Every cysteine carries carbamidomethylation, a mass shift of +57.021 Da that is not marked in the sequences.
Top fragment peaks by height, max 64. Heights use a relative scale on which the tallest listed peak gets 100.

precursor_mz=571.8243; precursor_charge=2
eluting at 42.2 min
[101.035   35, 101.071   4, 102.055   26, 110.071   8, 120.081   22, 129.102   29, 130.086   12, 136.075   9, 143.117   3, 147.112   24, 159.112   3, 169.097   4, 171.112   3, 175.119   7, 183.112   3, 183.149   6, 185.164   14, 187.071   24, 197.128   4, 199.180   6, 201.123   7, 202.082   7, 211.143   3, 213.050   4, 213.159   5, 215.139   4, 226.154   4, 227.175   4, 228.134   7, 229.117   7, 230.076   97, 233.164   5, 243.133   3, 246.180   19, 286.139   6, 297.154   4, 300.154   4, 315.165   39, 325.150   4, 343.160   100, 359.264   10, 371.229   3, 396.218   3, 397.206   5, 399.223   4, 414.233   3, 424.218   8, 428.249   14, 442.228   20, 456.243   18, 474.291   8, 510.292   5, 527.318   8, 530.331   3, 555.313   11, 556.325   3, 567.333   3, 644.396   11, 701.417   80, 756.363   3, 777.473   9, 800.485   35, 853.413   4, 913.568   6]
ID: [Carbamyl]-GELVGGLDIVK [0.99]
Chemical formula: C50H87N13O17 | Error: -0.2 ppm | Intensity explained: 74% | Protein: Glutaredoxin-3 (GLRX3, O76003) | Observed mass: 1141.634 Da | Residues whose order the peaks leave open: G6-L7
Peak identities:
101.035	b1
102.055	Imm-E
129.102	y1-H2O
130.086	y1-NH3
143.117	int GL-CO
147.112	y1
171.112	int GL
185.164	int LV-CO
201.123	int LD-CO
202.082	a2
213.159	int LV
215.139	int EL-CO
228.134	int GGL
229.117	int LD
230.076	b2
243.133	int EL
246.180	y2
286.139	int GLD
315.165	a3
325.150	b3-H2O
343.160	b3
359.264	y3
399.223	int ELVG
414.233	a4
424.218	b4-H2O
442.228	b4
474.291	y4
644.396	y6
701.417	y7
800.485	y8
913.568	y9

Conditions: Organism of origin: Homo sapiens. Sample conditions: run type: fraction series; strain: MHCC97H; material: cells; health: hepatocellular carcinoma; method: Q Exactive, data-dependent LC-MS/MS. The technique used to fragment the peptides was HCD.